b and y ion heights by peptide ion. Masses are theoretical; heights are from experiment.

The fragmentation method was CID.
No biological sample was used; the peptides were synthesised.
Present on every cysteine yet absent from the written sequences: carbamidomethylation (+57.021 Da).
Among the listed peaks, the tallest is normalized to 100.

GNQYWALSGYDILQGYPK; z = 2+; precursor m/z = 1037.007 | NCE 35
300.130 Th / 1 b3
407.229 Th / 4 y3
463.194 Th / 6 b4
464.250 Th / 14 y4
577.298 Th / 1 y10(2+)
592.309 Th / 15 y5
649.273 Th / 14 b5
705.393 Th / 20 y6
720.310 Th / 12 b6
818.477 Th / 12 y7
833.394 Th / 27 b7
887.446 Th / 3 y15(2+)
920.426 Th / 34 b8
933.504 Th / 30 y8
951.475 Th / 4 y16(2+)
977.448 Th / 6 b9
1008.497 Th / 1 y17(2+)
1096.567 Th / 21 y9
1140.511 Th / 12 b10
1153.589 Th / 81 y10
1240.621 Th / 100 y11
1255.538 Th / 5 b11
1353.705 Th / 41 y12
1368.622 Th / 9 b12
1424.742 Th / 45 y13
1481.706 Th / 14 b13
1609.765 Th / 15 b14
1610.821 Th / 31 y14
1666.786 Th / 6 b15
1773.885 Th / 5 y15
1829.849 Th / 33 b16
1926.902 Th / 1 b17

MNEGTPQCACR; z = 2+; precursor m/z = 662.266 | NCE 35
246.091 Th / 4 b2
335.150 Th / 4 y2
375.133 Th / 7 b3
396.168 Th / 4 y6(2+)
406.187 Th / 5 y3
432.155 Th / 2 b4
446.692 Th / 1 y7(2+)
533.202 Th / 18 b5
566.217 Th / 10 y4
596.745 Th / 7 y10(2+)
630.255 Th / 4 b6
694.276 Th / 3 y5
758.314 Th / 2 b7
791.329 Th / 100 y6
892.376 Th / 7 y7
918.344 Th / 2 b8
949.398 Th / 15 y8
989.382 Th / 1 b9
1078.440 Th / 9 y9
1149.412 Th / 2 b10
1192.483 Th / 1 y10

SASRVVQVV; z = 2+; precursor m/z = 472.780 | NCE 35
159.076 Th / 1 b2
217.155 Th / 15 y2
246.108 Th / 6 b3
251.143 Th / 1 b5(2+)
300.677 Th / 1 b6(2+)
345.213 Th / 9 y3
350.229 Th / 1 y6(2+)
364.706 Th / 13 b7(2+)
402.210 Th / 2 b4
414.240 Th / 100 b8(2+)
429.264 Th / 3 y8(2+)
444.282 Th / 8 y4
501.278 Th / 3 b5
543.350 Th / 1 y5
600.346 Th / 20 b6
699.451 Th / 11 y6
728.405 Th / 25 b7
786.483 Th / 2 y7
827.473 Th / 16 b8

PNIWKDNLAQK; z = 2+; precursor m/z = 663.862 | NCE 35
212.103 Th / 30 b2
275.171 Th / 8 y2
320.184 Th / 2 b5(2+)
325.187 Th / 41 b3
346.208 Th / 14 y3
408.732 Th / 1 y7(2+)
434.719 Th / 6 b7(2+)
459.293 Th / 13 y4
491.261 Th / 3 b8(2+)
511.266 Th / 29 b4
526.780 Th / 7 b9(2+)
558.314 Th / 42 y9(2+)
573.336 Th / 61 y5
590.809 Th / 10 b10(2+)
615.336 Th / 24 y10(2+)
639.361 Th / 30 b5
688.362 Th / 56 y6
754.388 Th / 28 b6
816.457 Th / 53 y7
868.431 Th / 10 b7
981.515 Th / 16 b8
1002.537 Th / 100 y8
1052.552 Th / 32 b9
1115.621 Th / 31 y9
1180.611 Th / 33 b10
1229.664 Th / 1 y10

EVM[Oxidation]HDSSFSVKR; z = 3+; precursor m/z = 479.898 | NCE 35
175.119 Th / 17 y1
229.118 Th / 8 b2
245.161 Th / 22 y4(2+)
257.110 Th / 1 b4(2+)
303.214 Th / 21 y2
318.695 Th / 31 y5(2+)
358.139 Th / 24 b6(2+)
362.211 Th / 10 y6(2+)
376.154 Th / 6 b3
401.655 Th / 5 b7(2+)
402.282 Th / 27 y3
405.727 Th / 60 y7(2+)
463.241 Th / 43 y8(2+)
489.314 Th / 66 y4
513.213 Th / 5 b4
531.770 Th / 100 y9(2+)
568.240 Th / 1 b10(2+)
605.288 Th / 63 y10(2+)
628.240 Th / 7 b5
632.287 Th / 8 b11(2+)
636.383 Th / 17 y5
654.822 Th / 4 y11(2+)
715.272 Th / 2 b6
723.415 Th / 2 y6
802.304 Th / 4 b7
810.447 Th / 2 y7
925.474 Th / 1 y8
949.372 Th / 1 b8
1036.404 Th / 1 b9
1135.472 Th / 1 b10

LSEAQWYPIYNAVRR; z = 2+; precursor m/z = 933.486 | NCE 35
330.166 Th / 1 b3
331.220 Th / 1 y2
401.203 Th / 2 b4
430.288 Th / 1 y3
446.262 Th / 1 y7(2+)
494.788 Th / 6 y8(2+)
501.326 Th / 4 y4
529.262 Th / 2 b5
576.320 Th / 6 y9(2+)
615.369 Th / 4 y5
669.359 Th / 9 y10(2+)
715.341 Th / 6 b6
733.389 Th / 5 y11(2+)
768.907 Th / 100 y12(2+)
778.432 Th / 3 y6
833.428 Th / 15 y13(2+)
846.431 Th / 1 b14(2+)
876.944 Th / 6 y14(2+)
878.404 Th / 8 b7
891.516 Th / 3 y7
975.457 Th / 1 b8
988.569 Th / 19 y8
1088.541 Th / 1 b9
1151.632 Th / 8 y9
1251.604 Th / 2 b10
1337.711 Th / 4 y10
1365.647 Th / 5 b11
1436.684 Th / 1 b12
1465.770 Th / 1 y11
1535.753 Th / 1 b13
1536.807 Th / 1 y12
1665.850 Th / 1 y13
1691.854 Th / 13 b14

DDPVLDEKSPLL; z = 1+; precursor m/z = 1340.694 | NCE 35
427.182 Th / 2 b4
429.271 Th / 1 y4
540.266 Th / 9 b5
557.366 Th / 6 y5
655.293 Th / 6 b6
686.408 Th / 10 y6
784.336 Th / 35 b7
801.435 Th / 6 y7
912.431 Th / 9 b8
914.519 Th / 6 y8
999.463 Th / 100 b9
1013.588 Th / 1 y9
1096.516 Th / 3 b10
1110.641 Th / 99 y10
1209.600 Th / 23 b11
1225.667 Th / 20 y11